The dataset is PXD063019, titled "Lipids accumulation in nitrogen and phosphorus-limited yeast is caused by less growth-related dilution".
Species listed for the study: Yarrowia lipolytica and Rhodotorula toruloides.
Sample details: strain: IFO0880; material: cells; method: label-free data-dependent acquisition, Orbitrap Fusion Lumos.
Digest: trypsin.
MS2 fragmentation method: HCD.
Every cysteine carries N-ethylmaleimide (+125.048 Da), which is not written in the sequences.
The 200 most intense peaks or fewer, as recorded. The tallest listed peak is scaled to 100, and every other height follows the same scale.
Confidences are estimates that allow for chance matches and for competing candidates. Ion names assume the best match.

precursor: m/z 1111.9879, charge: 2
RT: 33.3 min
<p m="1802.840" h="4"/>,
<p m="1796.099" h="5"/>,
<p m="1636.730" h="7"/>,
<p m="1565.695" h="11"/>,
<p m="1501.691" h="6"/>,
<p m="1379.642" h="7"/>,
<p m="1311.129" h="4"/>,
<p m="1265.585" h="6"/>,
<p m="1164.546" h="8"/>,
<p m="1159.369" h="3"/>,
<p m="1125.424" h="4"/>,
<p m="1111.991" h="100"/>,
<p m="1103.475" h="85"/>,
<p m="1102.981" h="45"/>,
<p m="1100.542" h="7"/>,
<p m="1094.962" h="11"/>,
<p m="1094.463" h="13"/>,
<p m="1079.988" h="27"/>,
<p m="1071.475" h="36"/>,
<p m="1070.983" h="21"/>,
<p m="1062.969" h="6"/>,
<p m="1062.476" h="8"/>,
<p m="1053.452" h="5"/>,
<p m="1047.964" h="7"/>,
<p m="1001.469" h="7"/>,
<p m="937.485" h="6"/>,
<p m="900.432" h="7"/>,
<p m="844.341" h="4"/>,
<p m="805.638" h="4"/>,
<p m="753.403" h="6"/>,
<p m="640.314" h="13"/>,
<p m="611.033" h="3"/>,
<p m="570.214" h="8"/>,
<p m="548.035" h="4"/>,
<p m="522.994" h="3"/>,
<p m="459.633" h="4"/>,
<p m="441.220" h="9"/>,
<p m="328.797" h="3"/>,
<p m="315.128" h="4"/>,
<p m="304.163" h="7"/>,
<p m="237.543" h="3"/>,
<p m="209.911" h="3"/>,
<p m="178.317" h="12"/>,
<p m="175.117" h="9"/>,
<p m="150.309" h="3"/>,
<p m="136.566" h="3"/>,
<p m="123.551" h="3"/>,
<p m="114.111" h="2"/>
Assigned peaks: 1111.991 [precursor^2] | 1103.475 [precursor-NH3^2] | 1102.981 [precursor-H2O^2] | 1079.988 [precursor-CH4SO^2] | 640.314 [y(5)] | 1565.695 [y(13)] | 441.220 [y(3)] | 175.117 [y(1)] | 1164.546 [y(9)] | 570.214 [b(5)-NH3] | 304.163 [y(2)] | 1001.469 [y(8)] | 1100.542 [y(9)-CH4SO] | 1047.964 [y(18)^2] | 1636.730 [y(14)] | 1379.642 [y(11)] | 900.432 [y(7)] | 753.403 [y(6)] | 1501.691 [y(13)-CH4SO] | 937.485 [y(8)-CH4SO] | 1265.585 [y(10)] | 844.341 [b(8)] | 315.128 [internal-NEA]
Leading candidate: QSQNEAGENTYTM(+15.99)LAQHER [very high, 99%]
Modified residues: oxidation on M13; Precursor error: -2.1 ppm; Precursor neutral mass: 2221.961 Da